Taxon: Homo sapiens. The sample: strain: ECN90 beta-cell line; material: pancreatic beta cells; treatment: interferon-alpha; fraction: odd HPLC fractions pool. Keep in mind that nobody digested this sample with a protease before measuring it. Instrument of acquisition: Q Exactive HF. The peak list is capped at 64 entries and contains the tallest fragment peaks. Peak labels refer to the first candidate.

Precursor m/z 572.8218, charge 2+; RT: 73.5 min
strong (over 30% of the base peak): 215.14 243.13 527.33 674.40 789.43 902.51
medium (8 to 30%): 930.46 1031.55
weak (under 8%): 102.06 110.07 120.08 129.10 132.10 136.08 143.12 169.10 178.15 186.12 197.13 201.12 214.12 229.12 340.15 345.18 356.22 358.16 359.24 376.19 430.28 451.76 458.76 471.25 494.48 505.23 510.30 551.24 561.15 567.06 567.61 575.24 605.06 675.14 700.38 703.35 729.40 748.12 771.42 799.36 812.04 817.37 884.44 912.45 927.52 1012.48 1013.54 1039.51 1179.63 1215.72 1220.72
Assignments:
y8: 902.51
y7: 789.43
y5: 527.33
y6: 674.40
b2: 243.13
a2: 215.14
y9: 1031.55
b4: 471.25
b9: 1013.54
F immonium: 120.08
int(ID): 229.12
int(EIDF): 505.23
int(IDF): 376.19
y4: 430.28
b3: 356.22
y1: 132.10
int(EID): 358.16
y7-H2O: 771.42
int(ID-CO): 201.12
int(EID-H2O): 340.15
E immonium: 102.06
y3: 359.24
int(PA): 169.10
y8^2: 451.76
y5-NH3: 510.30
Candidate: LEIDFPARAI
Confidence: 99%
Monoisotopic mass: 1143.6288 Da | Precursor error: +0.2 ppm | Explained intensity: 86% | Taxon: Homo sapiens | Order not fixed by the main ion series: R8-A9